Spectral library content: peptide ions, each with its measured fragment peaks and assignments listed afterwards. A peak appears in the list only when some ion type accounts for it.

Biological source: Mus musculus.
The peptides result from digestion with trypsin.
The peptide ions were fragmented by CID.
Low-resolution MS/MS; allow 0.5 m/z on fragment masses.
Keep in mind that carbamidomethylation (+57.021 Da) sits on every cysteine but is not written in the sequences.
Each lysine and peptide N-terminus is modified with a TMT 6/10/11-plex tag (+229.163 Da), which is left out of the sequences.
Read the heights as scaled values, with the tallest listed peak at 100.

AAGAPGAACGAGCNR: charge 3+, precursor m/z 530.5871
289.1	14	y2 or y5^2+
363.3	49	b7^2+
397.7	26	y7^2+
398.7	88	b8^2+
433.2	28	y8^2+
449.1	17	y3
478.8	69	b9^2+
500.2	30	b4
501.2	5	b4 isotope
506.1	74	y4
507.4	79	b10^2+
524.8	93	prec-18^3+
542.8	100	b11^2+
545.8	25	y11^2+
571.5	41	b12^2+
577.0	14	y5
617.1	6	y6-17
634.0	41	y6
635.2	20	y6 isotope
651.1	15	b13^2+
654.1	6	b6
708.5	9	b14^2+
725.2	14	b7
726.1	7	b7 isotope
794.1	25	y7
795.1	12	y7 isotope
796.1	22	b8
797.3	9	b8 isotope
865.0	5	y8
Assignment confidence: high, 99%

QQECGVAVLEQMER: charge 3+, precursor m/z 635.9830
304.3	17	y2
435.2	13	y3
452.5	13	y7^2+
466.3	19	b6^2+
488.4	14	y8^2+
501.8	56	b7^2+
551.3	100	b8^2+
563.2	15	y4
607.8	80	b9^2+
615.1	7	b3
672.4	22	b10^2+
692.1	42	y5
693.2	6	y5 isotope
736.3	11	b11^2+
801.9	52	b12^2+
805.5	28	y6
866.5	27	b13^2+
904.6	15	y7
931.3	9	b6
975.5	8	y8
1002.2	9	b7
1101.5	10	b8
Assignment confidence: high, 99%